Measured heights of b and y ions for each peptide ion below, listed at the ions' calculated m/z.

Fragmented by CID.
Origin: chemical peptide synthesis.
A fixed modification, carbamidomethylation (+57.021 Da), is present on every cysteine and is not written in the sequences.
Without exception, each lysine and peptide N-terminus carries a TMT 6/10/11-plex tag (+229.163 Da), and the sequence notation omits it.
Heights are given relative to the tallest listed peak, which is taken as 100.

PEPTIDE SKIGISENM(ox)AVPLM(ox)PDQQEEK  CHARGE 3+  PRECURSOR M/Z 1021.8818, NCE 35
1) 376.276;2 "y1"
2) 505.318;1 "y2"
3) 551.783;2 "y7²⁺"
4) 587.366;1 "b7²⁺"
5) 625.300;3 "y8²⁺"
6) 634.361;2 "y3"
7) 644.387;2 "b8²⁺"
8) 717.905;5 "b9²⁺"
9) 730.369;24 "y10²⁺"
10) 753.424;28 "b10²⁺"
11) 762.419;3 "y4"
12) 779.903;3 "y11²⁺"
13) 802.958;100 "b11²⁺"
14) 851.484;1 "b12²⁺"
15) 890.478;4 "y5"
16) 908.026;10 "b13²⁺"
17) 945.961;1 "y14²⁺"
18) 957.650;4 "b5"
19) 981.544;12 "b14²⁺"
20) 1087.584;4 "b16²⁺"
21) 1102.558;24 "y7"
22) 1151.613;1 "b17²⁺"
23) 1173.724;1 "b7"
24) 1249.593;4 "y8"
25) 1344.685;2 "b20²⁺"
26) 1459.730;48 "y10"
27) 1505.840;2 "b10"
28) 1558.798;2 "y11"
29) 1604.908;25 "b11"

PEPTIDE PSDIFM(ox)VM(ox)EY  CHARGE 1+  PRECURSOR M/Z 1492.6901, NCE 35
1) 529.282;67 "b3"
2) 642.366;34 "b4"
3) 789.434;58 "b5"
4) 851.331;2 "y6"
5) 936.470;50 "b6"
6) 1035.538;100 "b7"
7) 1182.574;31 "b8"
8) 1311.616;73 "b9"

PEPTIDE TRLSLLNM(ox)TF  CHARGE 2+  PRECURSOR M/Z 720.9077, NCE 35
1) 267.134;12 "y2"
2) 331.218;3 "b1"
3) 400.763;3 "b5²⁺"
4) 414.169;5 "y3"
5) 457.305;16 "b6²⁺"
6) 487.319;10 "b2"
7) 514.327;93 "b7²⁺"
8) 528.212;9 "y4"
9) 555.802;52 "y9²⁺"
10) 587.844;72 "b8²⁺"
11) 600.403;9 "b3"
12) 638.368;100 "b9²⁺"
13) 641.296;5 "y5"
14) 687.435;12 "b4"
15) 754.380;3 "y6"
16) 800.519;28 "b5"
17) 841.412;3 "y7"
18) 913.603;60 "b6"
19) 954.496;2 "y8"
20) 1027.646;38 "b7"
21) 1110.598;17 "y9"
22) 1174.682;12 "b8"

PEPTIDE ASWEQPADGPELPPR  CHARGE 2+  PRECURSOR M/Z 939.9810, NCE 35
1) 301.207;2 "b1"
2) 369.224;4 "y3"
3) 388.239;3 "b2"
4) 482.309;10 "y4"
5) 574.319;3 "b3"
6) 703.361;16 "b4"
7) 708.404;2 "y6"
8) 765.425;100 "y7"
9) 831.420;22 "b5"
10) 880.452;3 "y8"
11) 999.510;3 "b7"
12) 1048.542;16 "y10"
13) 1114.537;77 "b8"
14) 1171.558;2 "b9"
15) 1176.601;4 "y11"
16) 1305.643;3 "y12"
17) 1397.653;6 "b11"
18) 1491.723;2 "y13"
19) 1510.738;6 "b12"
20) 1578.755;3 "y14"

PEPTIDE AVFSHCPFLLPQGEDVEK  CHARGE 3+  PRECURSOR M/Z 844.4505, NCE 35
1) 301.207;2 "b1"
2) 376.276;10 "y1"
3) 386.221;2 "b5²⁺"
4) 400.276;2 "b2"
5) 466.237;16 "b6²⁺"
6) 505.318;8 "y2"
7) 514.763;2 "b7²⁺"
8) 547.344;3 "b3"
9) 565.798;29 "y8²⁺"
10) 588.297;41 "b8²⁺"
11) 604.387;9 "y3"
12) 622.340;6 "y9²⁺"
13) 634.376;4 "b4"
14) 644.839;97 "b9²⁺"
15) 678.882;1 "y10²⁺"
16) 701.381;69 "b10²⁺"
17) 719.414;8 "y4"
18) 749.908;3 "b11²⁺"
19) 752.416;1 "y11²⁺"
20) 771.435;11 "b5"
21) 800.943;4 "y12²⁺"
22) 813.937;13 "b12²⁺"
23) 848.456;1 "y5"
24) 880.958;6 "y13²⁺"
25) 905.478;14 "y6"
26) 906.969;7 "b14²⁺"
27) 931.466;19 "b6"
28) 949.488;1 "y14²⁺"
29) 964.482;6 "b15²⁺"
30) 1014.017;5 "b16²⁺"
31) 1028.519;1 "b7"
32) 1033.536;2 "y7"
33) 1066.538;1 "y16²⁺"
34) 1078.538;7 "b17²⁺"
35) 1116.072;2 "y17²⁺"
36) 1130.589;100 "y8"
37) 1175.587;2 "b8"
38) 1243.673;13 "y9"
39) 1288.671;5 "b9"
40) 1356.757;3 "y10"
41) 1401.755;16 "b10"
42) 1600.878;3 "y12"

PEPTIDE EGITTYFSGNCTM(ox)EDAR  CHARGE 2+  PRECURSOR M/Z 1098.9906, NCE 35
1) 529.318;100 "b3"
2) 630.366;33 "b4"
3) 731.414;67 "b5"
4) 894.477;67 "b6"
5) 1041.545;100 "b7"
6) 1069.404;67 "y9"
7) 1156.436;33 "y10"
8) 1303.504;67 "y11"
9) 1668.663;33 "y14"
10) 1951.825;67 "b15"

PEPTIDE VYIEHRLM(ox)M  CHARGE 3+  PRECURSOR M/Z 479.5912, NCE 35
1) 150.058;5 "y1"
2) 297.094;10 "y2"
3) 329.239;10 "b1"
4) 352.173;65 "y5²⁺"
5) 410.178;12 "y3"
6) 416.694;8 "y6²⁺"
7) 436.247;100 "b5²⁺"
8) 473.236;22 "y7²⁺"
9) 492.302;65 "b2"
10) 514.298;77 "b6²⁺"
11) 554.768;7 "y8²⁺"
12) 566.279;37 "y4"
13) 570.840;55 "b7²⁺"
14) 605.386;65 "b3"
15) 644.358;47 "b8²⁺"
16) 703.338;55 "y5"
17) 734.429;62 "b4"
18) 832.380;17 "y6"
19) 871.488;2 "b5"

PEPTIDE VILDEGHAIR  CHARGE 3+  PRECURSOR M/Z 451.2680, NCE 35
1) 175.119;10 "y1"
2) 248.653;41 "y4²⁺"
3) 277.164;37 "y5²⁺"
4) 288.203;18 "y2"
5) 329.239;8 "b1"
6) 341.685;58 "y6²⁺"
7) 359.240;67 "y3"
8) 399.199;12 "y7²⁺"
9) 455.741;2 "y8²⁺"
10) 496.299;22 "y4"
11) 497.282;32 "b7²⁺"
12) 512.283;2 "y9²⁺"
13) 532.801;18 "b8²⁺"
14) 553.320;27 "y5"
15) 555.407;22 "b3"
16) 589.343;4 "b9²⁺"
17) 670.434;100 "b4"
18) 682.363;8 "y6"
19) 797.390;8 "y7"
20) 799.476;19 "b5"
21) 856.498;19 "b6"

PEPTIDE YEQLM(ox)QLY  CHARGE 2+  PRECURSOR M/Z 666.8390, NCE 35
1) 295.165;25 "y2"
2) 423.224;12 "y3"
3) 570.259;25 "y4"
4) 650.335;25 "b3"
5) 763.419;62 "b4"
6) 910.454;62 "b5"
7) 1038.513;100 "b6"

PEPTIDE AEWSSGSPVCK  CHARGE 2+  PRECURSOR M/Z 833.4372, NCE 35
1) 301.207;12 "b1"
2) 376.276;27 "y1"
3) 430.250;58 "b2"
4) 536.306;46 "y2"
5) 616.329;35 "b3"
6) 635.375;8 "y3"
7) 703.361;35 "b4"
8) 732.428;100 "y4"
9) 790.393;35 "b5"
10) 847.415;31 "b6"
11) 876.481;38 "y6"
12) 934.447;69 "b7"
13) 963.513;50 "y7"
14) 1050.545;65 "y8"
15) 1130.568;31 "b9"
16) 1236.624;50 "y9"
17) 1290.599;19 "b10"
18) 1365.667;19 "y10"

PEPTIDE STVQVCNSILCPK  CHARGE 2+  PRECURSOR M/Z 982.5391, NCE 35
1) 317.202;5 "b1"
2) 376.276;21 "y1"
3) 418.250;10 "b2"
4) 473.328;100 "y2"
5) 517.318;21 "b3"
6) 633.359;50 "y3"
7) 645.377;46 "b4"
8) 744.445;38 "b5"
9) 746.443;40 "y4"
10) 859.527;13 "y5"
11) 904.476;22 "b6"
12) 946.559;13 "y6"
13) 1018.519;13 "b7"
14) 1060.602;12 "y7"
15) 1105.551;20 "b8"
16) 1218.635;29 "b9"
17) 1220.633;44 "y8"
18) 1319.701;23 "y9"
19) 1331.719;47 "b10"
20) 1447.760;21 "y10"
21) 1491.750;52 "b11"
22) 1546.828;6 "y11"
23) 1647.876;5 "y12"